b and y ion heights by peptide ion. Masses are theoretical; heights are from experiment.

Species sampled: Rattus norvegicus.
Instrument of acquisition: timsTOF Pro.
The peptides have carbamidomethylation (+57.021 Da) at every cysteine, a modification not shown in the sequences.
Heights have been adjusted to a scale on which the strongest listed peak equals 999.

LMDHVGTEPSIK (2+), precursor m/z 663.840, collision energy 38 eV
360.16 [666] (b3)
444.28 [999] (y4)
497.22 [736] (b4)
573.32 [513] (y5)
596.29 [402] (b5)
653.31 [493] (b6)
674.37 [812] (y6)
731.39 [624] (y7)
754.36 [645] (b7)
830.46 [645] (y8)
883.40 [340] (b8)
967.52 [638] (y9)
1067.48 [389] (b10)
1082.55 [257] (y10)
1180.57 [347] (b11)
1213.59 [278] (y11)

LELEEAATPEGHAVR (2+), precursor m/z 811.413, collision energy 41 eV
243.13 [472] (b2)
485.26 [460] (b4)
539.30 [380] (y5)
614.30 [368] (b5)
685.34 [313] (b6)
756.38 [803] (b7)
765.40 [999] (y7)
857.43 [398] (b8)
866.45 [454] (y8)
937.48 [558] (y9)
1008.52 [392] (y10)
1137.56 [435] (y11)
1266.61 [116] (y12)
1277.60 [319] (b12)

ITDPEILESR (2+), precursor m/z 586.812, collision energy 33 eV
262.15 [223] (y2)
330.17 [273] (b3)
391.19 [158] (y3)
427.22 [104] (b4)
504.28 [382] (y4)
556.26 [180] (b5)
617.36 [306] (y5)
669.35 [17] (b6)
746.40 [305] (y6)
782.43 [104] (b7)
843.46 [999] (y7)
958.48 [605] (y8)
1059.53 [165] (y9)

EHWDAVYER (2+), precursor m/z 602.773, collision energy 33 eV
267.11 [761] (b2)
467.22 [435] (y3)
568.22 [415] (b4)
637.33 [517] (y5)
738.32 [82] (b6)
752.36 [258] (y6)
938.44 [999] (y7)

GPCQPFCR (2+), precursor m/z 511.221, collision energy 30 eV
315.11 [293] (b3)
443.17 [318] (b4)
482.22 [140] (y3)
579.27 [999] (y4)
707.33 [165] (y5)
867.36 [445] (y6)

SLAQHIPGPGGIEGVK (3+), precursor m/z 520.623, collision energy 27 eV
303.20 [437] (y3)
378.72 [264] (y8++)
432.25 [534] (y4)
451.25 [465] (b9++)
455.75 [590] (y10++)
479.76 [812] (b10++)
537.28 [361] (b5)
629.33 [69] (b13++)
650.36 [340] (b6)
659.37 [250] (y7)
680.37 [999] (y14++)
747.41 [340] (b7)
756.43 [291] (y8)
804.44 [444] (b8)
813.45 [284] (y9)
910.50 [736] (y10)
958.51 [451] (b10)
1023.58 [326] (y11)

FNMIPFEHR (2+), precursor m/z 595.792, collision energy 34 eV
262.12 [717] (b2)
312.18 [822] (y2)
393.16 [669] (b3)
506.24 [491] (b4)
588.29 [403] (y4)
685.34 [999] (y5)
798.43 [282] (y6)
929.47 [491] (y7)
1016.47 [193] (b8)

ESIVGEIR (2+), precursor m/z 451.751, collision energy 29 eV
288.20 [186] (y2)
417.25 [221] (y3)
474.27 [999] (y4)
486.26 [175] (b5)
573.34 [519] (y5)
686.42 [160] (y6)
773.45 [168] (y7)